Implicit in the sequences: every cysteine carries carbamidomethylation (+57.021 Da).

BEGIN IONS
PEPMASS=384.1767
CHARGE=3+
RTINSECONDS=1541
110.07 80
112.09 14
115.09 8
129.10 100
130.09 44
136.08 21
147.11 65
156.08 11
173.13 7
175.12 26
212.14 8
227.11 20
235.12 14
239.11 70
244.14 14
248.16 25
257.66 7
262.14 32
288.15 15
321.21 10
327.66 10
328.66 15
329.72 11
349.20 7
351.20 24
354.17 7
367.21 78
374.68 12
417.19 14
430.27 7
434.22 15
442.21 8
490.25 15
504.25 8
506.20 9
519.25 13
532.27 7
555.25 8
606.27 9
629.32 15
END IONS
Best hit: RMEQGDESAK
P(correct): 0.99
Mods: none
Theoretical neutral mass: 1149.5084 Da
Error: -0.1 ppm
Cleavages seen: 5 of 9
Neutral mass: 1149.508 Da
Order not fixed by the main ion series: R1-M2, G5-D6, E7-A9
Fragment matches:
* 112.09 = imm(R-NH3)
* 129.10 = y1-H2O
* 130.09 = y1-NH3
* 147.11 = y1
* 288.15 = b2
* 417.19 = b3
* 434.22 = y4
* 606.27 = y6

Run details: Cleaved with trypsin. Instrument and fragmentation method: Orbitrap Exploris 480, HCD.